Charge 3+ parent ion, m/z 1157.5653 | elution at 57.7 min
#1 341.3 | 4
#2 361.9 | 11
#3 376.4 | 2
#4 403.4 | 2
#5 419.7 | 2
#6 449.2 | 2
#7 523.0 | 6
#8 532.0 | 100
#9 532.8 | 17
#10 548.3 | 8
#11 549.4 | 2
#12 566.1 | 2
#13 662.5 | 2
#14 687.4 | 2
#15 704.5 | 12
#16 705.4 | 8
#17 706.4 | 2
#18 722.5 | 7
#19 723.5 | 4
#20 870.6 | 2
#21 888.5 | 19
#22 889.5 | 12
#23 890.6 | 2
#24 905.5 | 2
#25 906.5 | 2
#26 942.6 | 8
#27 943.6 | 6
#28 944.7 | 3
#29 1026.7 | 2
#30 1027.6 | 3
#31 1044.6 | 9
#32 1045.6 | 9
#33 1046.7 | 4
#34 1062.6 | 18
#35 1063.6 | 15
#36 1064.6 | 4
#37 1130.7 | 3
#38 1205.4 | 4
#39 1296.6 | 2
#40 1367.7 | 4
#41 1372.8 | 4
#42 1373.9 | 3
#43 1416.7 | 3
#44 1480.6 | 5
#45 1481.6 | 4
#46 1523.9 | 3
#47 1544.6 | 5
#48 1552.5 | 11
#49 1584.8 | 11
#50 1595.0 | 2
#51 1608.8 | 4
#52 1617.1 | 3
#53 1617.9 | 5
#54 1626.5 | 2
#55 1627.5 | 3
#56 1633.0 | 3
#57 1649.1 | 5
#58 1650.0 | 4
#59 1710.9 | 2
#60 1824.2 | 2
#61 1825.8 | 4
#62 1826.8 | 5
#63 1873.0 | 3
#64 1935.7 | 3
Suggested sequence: (itraq8)-GSLGM(ox)NC(cam)QQALQTLIQETDPGADYRIDR
How sure: fairly confident, 90%
Not ruled out: none close
PTMs: an iTRAQ 8-plex tag on the N-terminus, oxidation on M5 and carbamidomethylation on C7
Intensity explained: 45%
Stretches of unproven order: G1-S2, L3-Q9, L11-Q12, T13-D19, P20-D23, Y24-R25, I26-R28
Fragment ions: y3 (403.4), y5 (722.5), y5^2 (361.9), y9 (1062.6), y9^2 (532.0), b2 (449.2), b9 (1296.6), b10 (1367.7), b12 (1608.8), b19^2 (1205.4), y9-18 (1044.6), y5-18 or y12^2 (704.5), y5 M+1 (723.5), y9 M+1 (1063.6)

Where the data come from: The sample analysed here came from Rattus rattus. The sample: material: INS-1E insulinoma cells; strain: INS-1E. Proteins were digested with trypsin. The instrument was LTQ Orbitrap Velos, and the fragmentation method was CID. Fragment masses are of low resolution, good to about 0.5 m/z.